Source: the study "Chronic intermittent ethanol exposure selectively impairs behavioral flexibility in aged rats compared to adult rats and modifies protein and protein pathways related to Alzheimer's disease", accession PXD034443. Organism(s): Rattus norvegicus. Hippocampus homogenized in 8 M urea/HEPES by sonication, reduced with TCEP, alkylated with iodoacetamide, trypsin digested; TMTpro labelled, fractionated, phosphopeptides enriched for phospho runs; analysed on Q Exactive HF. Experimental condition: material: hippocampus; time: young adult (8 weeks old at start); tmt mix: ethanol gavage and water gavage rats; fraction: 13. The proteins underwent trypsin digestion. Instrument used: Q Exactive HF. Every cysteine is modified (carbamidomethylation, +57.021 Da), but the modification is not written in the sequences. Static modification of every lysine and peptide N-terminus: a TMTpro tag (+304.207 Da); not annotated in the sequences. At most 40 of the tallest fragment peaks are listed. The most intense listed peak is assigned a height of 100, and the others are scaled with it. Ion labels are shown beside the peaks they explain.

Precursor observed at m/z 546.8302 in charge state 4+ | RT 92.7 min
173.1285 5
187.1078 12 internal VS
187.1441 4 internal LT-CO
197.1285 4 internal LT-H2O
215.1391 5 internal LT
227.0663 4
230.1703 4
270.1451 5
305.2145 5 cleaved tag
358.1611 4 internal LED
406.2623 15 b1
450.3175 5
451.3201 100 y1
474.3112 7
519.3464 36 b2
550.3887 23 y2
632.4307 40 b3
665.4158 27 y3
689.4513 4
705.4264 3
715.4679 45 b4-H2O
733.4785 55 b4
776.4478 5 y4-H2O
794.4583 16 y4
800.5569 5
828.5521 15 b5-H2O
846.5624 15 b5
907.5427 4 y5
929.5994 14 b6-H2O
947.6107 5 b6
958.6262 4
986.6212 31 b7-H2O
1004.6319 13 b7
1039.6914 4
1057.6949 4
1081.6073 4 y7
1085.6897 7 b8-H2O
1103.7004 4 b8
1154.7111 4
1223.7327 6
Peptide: TILTLTGVSSLEDVK
Estimated confidence: confident
Alternative assignments: none close
Molecular formula: C85[13C]14H172N18[15N]4O31
From protein: Glycerol-3-phosphate phosphatase (Pgp, D3ZDK7)
Protein's organism: Rattus norvegicus
Precursor neutral mass: 2183.292 Da